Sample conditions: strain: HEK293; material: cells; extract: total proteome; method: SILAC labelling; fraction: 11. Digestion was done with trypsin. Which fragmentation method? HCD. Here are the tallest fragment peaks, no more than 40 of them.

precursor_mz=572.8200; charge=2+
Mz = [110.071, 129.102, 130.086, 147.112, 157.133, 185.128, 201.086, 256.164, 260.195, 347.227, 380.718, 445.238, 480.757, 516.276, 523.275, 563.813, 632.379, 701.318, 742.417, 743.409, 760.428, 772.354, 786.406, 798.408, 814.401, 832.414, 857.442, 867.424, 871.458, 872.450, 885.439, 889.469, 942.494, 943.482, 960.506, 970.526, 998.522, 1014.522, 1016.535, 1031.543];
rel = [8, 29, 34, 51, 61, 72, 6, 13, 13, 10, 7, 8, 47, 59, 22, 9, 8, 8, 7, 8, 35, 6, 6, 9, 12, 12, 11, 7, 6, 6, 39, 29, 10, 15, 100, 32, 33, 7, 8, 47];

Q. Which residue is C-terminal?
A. The residue is lysine (K).

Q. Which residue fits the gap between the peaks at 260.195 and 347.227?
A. Measured gap 87.032 versus residue mass 87.032: a match to serine (S).

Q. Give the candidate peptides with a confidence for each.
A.
  LAAEQRESLK (secure)

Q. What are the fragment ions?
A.
mz,ion
960.51,y8
185.13,b2
157.13,a2
516.28,y9 2+
147.11,y1
1031.54,y9
480.76,y8 2+
885.44,b8
760.43,y6
130.09,y1-NH3
998.52,b9
970.53,a9
889.47,y7
129.10,y1-H2O
943.48,y8-NH3
256.16,b3
260.20,y2
857.44,a8
347.23,y3
942.49,y8-H2O
798.41,b7
563.81,precursor-H2O 2+
445.24,y7 2+
742.42,y6-H2O
380.72,y6 2+
1014.52,y9-NH3
867.42,b8-H2O
201.09,int AE
872.45,y7-NH3
871.46,y7-H2O

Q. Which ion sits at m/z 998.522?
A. The peak at m/z 998.522 is b9: the first 9 residues (LAAEQRESL), charge 1+.

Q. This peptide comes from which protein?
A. Importin-4 (IPO4, Q8TEX9), residues 72 to 81.

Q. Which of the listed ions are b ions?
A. b2, b3, b7, b8 and b9.

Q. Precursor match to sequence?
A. We calculate m/z 572.8197, so the error is +0.6 ppm.